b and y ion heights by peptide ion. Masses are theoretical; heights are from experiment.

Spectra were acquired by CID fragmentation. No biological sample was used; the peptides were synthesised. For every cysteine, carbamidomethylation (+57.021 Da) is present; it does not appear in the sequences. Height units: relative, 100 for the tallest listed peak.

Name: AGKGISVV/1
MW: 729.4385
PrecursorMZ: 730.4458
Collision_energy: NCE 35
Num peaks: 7
257.16 2 b3
314.18 3 b4
427.27 35 b5
514.30 16 b6
602.39 10 y6
613.37 100 b7
659.41 2 y7

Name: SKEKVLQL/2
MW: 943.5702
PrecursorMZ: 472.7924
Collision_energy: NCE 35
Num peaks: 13
216.13 37 b2
260.16 16 y2
286.67 1 b5 2+
343.22 5 b6 2+
345.18 19 b3
373.24 13 y3
407.25 61 b7 2+
429.28 13 y7 2+
572.34 20 b5
600.41 24 y5
685.42 44 b6
729.45 100 y6
813.48 16 b7

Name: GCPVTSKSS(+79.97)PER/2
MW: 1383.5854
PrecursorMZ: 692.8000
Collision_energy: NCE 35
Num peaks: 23
218.06 4 b2
315.11 2 b3
401.21 33 y3
414.18 10 b4
486.21 8 y8 2+
492.70 3 b9 2+
515.23 7 b5
535.75 48 y9 2+
568.21 9 y4
584.27 100 y10 2+
602.26 7 b6
605.74 2 b11 2+
655.24 16 y5
664.29 3 y11 2+
730.36 3 b7
783.34 4 y6
817.39 4 b8
870.37 13 y7
971.42 24 y8
984.39 7 b9
1070.49 4 y9
1167.54 19 y10
1210.48 2 b11

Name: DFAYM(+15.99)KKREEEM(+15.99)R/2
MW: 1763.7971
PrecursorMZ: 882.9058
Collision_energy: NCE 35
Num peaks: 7
322.15 11 y2
451.20 6 y3
825.39 100 y12 2+
865.38 17 y6
1185.57 6 b9
1314.61 11 b10
1443.66 22 b11